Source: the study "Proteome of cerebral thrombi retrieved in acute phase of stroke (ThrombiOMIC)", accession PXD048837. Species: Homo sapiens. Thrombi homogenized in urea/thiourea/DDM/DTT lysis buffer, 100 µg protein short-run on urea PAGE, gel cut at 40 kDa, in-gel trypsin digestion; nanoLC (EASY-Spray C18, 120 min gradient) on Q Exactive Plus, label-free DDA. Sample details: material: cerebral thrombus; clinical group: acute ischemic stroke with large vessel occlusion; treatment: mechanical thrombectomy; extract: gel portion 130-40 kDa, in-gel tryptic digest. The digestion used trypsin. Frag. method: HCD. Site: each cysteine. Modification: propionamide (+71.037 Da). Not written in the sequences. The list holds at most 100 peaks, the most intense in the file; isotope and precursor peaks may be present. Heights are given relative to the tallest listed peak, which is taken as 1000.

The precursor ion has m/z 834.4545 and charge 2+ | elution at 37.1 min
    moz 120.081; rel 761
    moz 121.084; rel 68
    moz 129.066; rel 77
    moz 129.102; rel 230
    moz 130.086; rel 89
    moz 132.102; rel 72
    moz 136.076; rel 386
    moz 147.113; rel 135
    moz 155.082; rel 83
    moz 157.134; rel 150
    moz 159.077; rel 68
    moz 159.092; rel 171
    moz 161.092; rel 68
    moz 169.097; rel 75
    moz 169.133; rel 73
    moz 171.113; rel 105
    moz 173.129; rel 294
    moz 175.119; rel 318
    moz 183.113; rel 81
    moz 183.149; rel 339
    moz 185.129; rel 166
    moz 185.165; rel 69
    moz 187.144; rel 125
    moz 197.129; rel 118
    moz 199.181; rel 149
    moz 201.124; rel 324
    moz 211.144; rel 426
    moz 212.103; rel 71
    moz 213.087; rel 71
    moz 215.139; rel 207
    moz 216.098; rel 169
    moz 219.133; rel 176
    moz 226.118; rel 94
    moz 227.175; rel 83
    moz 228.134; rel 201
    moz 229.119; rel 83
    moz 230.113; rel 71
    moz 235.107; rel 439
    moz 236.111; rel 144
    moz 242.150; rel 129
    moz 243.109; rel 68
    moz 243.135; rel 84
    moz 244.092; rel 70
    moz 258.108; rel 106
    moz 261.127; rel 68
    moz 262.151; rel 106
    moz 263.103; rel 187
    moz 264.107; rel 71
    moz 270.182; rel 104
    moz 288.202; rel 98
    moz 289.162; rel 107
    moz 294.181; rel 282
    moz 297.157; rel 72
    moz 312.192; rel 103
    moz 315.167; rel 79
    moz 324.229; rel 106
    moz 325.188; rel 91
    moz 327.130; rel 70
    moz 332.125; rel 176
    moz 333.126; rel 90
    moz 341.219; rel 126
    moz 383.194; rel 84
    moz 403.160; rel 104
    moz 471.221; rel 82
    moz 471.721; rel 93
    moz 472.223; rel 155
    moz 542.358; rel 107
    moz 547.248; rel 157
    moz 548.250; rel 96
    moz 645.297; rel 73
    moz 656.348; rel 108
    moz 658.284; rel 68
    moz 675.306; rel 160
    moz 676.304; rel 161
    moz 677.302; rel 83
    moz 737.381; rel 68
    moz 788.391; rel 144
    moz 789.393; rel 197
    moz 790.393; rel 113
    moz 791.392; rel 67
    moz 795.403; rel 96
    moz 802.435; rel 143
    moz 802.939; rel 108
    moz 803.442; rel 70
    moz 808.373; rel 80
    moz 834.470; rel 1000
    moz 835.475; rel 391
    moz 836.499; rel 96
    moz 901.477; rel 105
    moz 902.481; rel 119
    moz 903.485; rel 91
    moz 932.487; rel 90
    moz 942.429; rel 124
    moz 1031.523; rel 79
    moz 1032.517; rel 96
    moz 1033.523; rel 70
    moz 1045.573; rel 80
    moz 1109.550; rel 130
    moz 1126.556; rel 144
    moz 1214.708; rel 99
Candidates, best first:
  INQDPQVM(ox)LAPLISI: good, 85%
Formula: C74H126N18O23S | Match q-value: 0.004 | From protein: Phosphoglucomutase-1 (PGM1, P36871) | Organism: Homo sapiens | Order not shown by the fragments: I1-N2, Q3-D4, P5-V7, L9-A10, P11-I13
Fragment assignments: 132.102 is y1; 201.124 is y2-H2O; 219.133 is y2; 228.134 is b2; 471.221 is b4; 542.358 is y5; 795.403 is b7; 942.429 is b8; 1126.556 is b10